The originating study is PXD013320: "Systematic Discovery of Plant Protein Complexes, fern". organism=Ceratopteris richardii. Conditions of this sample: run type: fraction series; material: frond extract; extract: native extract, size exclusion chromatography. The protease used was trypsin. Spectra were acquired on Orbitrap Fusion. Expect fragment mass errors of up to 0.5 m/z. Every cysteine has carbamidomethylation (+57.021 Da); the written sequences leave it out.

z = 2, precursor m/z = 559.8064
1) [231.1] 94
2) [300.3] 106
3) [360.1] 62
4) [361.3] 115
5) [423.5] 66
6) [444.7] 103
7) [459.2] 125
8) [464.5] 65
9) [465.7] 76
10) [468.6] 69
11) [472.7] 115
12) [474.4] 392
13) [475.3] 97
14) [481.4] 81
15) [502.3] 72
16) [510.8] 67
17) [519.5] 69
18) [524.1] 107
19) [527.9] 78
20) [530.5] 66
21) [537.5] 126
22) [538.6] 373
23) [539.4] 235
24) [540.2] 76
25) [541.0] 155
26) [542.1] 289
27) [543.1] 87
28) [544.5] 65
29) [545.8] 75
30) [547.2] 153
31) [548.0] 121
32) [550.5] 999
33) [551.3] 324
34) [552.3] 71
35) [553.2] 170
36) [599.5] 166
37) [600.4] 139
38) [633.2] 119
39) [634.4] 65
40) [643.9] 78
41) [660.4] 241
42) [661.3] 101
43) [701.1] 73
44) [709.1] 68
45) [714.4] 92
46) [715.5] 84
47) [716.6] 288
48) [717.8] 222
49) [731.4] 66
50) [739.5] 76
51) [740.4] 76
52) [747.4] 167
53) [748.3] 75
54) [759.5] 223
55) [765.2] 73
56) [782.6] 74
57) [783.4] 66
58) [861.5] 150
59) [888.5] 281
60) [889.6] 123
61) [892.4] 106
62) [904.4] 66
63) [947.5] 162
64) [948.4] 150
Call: TEEVSVLSVR
Confidence in the match: 99%
Runners-up: none close
Theoretical neutral mass: 1117.5979 Da | Precursor error: +0.3 ppm | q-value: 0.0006 | Protein: ubiquitinyl hydrolase 1 (KP509_13G025300, A0A8T2TJM4) | Precursor neutral mass: 1117.598 Da | Residues the ladder does not order: T1-E2, S5-V6, S8-R10
Peak assignments:
1) [231.1] 94 b2
2) [300.3] 106 unknown
3) [360.1] 62 b3
4) [361.3] 115 y3
5) [423.5] 66 unknown
6) [444.7] 103 unknown
7) [459.2] 125 b4
8) [464.5] 65 unknown
9) [465.7] 76 unknown
10) [468.6] 69 unknown
11) [472.7] 115 unknown
12) [474.4] 392 y4
13) [475.3] 97 y4 isotope
14) [481.4] 81 unknown
15) [502.3] 72 unknown
16) [510.8] 67 unknown
17) [519.5] 69 unknown
18) [524.1] 107 unknown
19) [527.9] 78 unknown
20) [530.5] 66 unknown
21) [537.5] 126 unknown
22) [538.6] 373 unknown
23) [539.4] 235 unknown
24) [540.2] 76 unknown
25) [541.0] 155 unknown
26) [542.1] 289 unknown
27) [543.1] 87 unknown
28) [544.5] 65 unknown
29) [545.8] 75 unknown
30) [547.2] 153 unknown
31) [548.0] 121 unknown
32) [550.5] 999 precursor-H2O^2+
33) [551.3] 324 unknown
34) [552.3] 71 unknown
35) [553.2] 170 unknown
36) [599.5] 166 unknown
37) [600.4] 139 unknown
38) [633.2] 119 unknown
39) [634.4] 65 unknown
40) [643.9] 78 unknown
41) [660.4] 241 y6
42) [661.3] 101 y6 isotope
43) [701.1] 73 unknown
44) [709.1] 68 unknown
45) [714.4] 92 unknown
46) [715.5] 84 unknown
47) [716.6] 288 unknown
48) [717.8] 222 unknown
49) [731.4] 66 unknown
50) [739.5] 76 unknown
51) [740.4] 76 unknown
52) [747.4] 167 unknown
53) [748.3] 75 unknown
54) [759.5] 223 y7
55) [765.2] 73 unknown
56) [782.6] 74 unknown
57) [783.4] 66 unknown
58) [861.5] 150 unknown
59) [888.5] 281 y8
60) [889.6] 123 y8 isotope
61) [892.4] 106 unknown
62) [904.4] 66 unknown
63) [947.5] 162 unknown
64) [948.4] 150 unknown